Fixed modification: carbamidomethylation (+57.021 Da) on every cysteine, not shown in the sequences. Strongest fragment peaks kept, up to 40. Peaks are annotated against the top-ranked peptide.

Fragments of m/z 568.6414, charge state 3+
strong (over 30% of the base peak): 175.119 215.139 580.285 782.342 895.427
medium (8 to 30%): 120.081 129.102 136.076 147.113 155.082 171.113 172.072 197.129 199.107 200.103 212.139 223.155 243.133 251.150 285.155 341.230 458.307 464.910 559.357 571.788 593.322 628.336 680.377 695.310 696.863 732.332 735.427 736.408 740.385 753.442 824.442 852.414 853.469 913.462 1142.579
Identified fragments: 175.119 -> y1; 458.307 -> y4; 559.357 -> y5; 753.442 -> y7; 913.462 -> y8; 1142.579 -> y11; 571.788 -> y11²⁺; 628.336 -> y12²⁺; 696.863 -> y13²⁺; 464.910 -> y13³⁺; 199.107 -> b2; 735.427 -> y7-H2O; 736.408 -> y7-NH3; 171.113 -> a2
Assignment: TPIHLASACGHTAVLR (near certain, 99%)
PTMs: only the fixed ones
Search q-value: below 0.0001
Source protein: Serine/threonine-protein phosphatase 6 regulatory ankyrin repeat subunit C (ANKRD52, Q8NB46)
Organism: Homo sapiens
Order not fixed by the main ion series: T1-P2, A6-A8, G10-H11, A13-L15

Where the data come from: The sample was prepared from Homo sapiens. The sample: strain: HEK293T; material: cells; treatment: paclitaxel (mitotic arrest); time: mitosis; medium: DMEM with 10% fetal bovine serum; extract: anti-FLAG immunoprecipitation, in-gel digest. Enzyme: trypsin. Instrument used: Q Exactive HF. Fragmentation used: HCD.